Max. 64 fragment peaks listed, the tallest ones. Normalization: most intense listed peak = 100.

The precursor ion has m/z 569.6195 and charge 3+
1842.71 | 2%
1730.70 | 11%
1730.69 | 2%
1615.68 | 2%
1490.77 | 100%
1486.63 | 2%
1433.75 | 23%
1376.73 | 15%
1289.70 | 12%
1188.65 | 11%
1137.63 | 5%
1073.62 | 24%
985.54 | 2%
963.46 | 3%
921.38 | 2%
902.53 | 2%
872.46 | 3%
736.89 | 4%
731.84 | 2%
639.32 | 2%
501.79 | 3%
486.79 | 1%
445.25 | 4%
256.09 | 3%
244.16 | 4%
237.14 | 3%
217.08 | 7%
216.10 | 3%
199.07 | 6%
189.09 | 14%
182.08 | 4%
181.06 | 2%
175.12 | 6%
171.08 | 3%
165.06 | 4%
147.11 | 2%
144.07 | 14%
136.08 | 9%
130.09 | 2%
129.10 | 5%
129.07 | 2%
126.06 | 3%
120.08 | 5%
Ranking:
* DTGGSTDAIYRPNAIR [0.99]
Modifications: none; Share of listed intensity explained: 73%; Bond coverage: 9 of 15; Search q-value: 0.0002
Peak identities: 175.12: y1, 445.25: y7 2+, 501.79: y8 2+, 1073.62: y9, 1188.65: y10, 1289.70: y11, 1376.73: y12, 1433.75: y13, 1490.77: y14, 217.08: b2, 872.46: y7-NH3, 736.89: y14-H2O 2+, 199.07: b2-H2O, 256.09: b3-H2O, 189.09: a2, 216.10: internal-TGG, 136.08: Y immonium

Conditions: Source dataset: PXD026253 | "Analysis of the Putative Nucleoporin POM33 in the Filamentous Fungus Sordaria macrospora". Taxonomy: Sordaria macrospora. The study asks which proteins interact with the putative nucleoporin POM33 in Sordaria macrospora, and whether it anchors the STRIPAK complex. TagRFP-T pulldowns from a POM33-TagRFP-T complemented deletion strain were compared with a free TagRFP-T control strain, with three biological replicates in two independent experiments, followed by label-free quantification. Mycelium grown 3 d in liquid BMM; anti-TagRFP-T immunoprecipitation on Protein G Dynabeads; SDS-PAGE, lanes cut into 4 pieces, tryptic in-gel digestion, C18 StageTips; nanoLC C18 94 min gradient, Q Exactive HF, top10 HCD DDA; MaxQuant LFQ. The sample: material: mycelium; medium: biomalt maize medium (BMM), liquid; time: 3 days growth; extract: anti-TagRFP-T pulldown, in-gel tryptic digest. Protease for the digest: trypsin. The mass spectrometer used for acquisition was Q Exactive HF. The software merged each recognised isotope cluster into one peak at charge 1.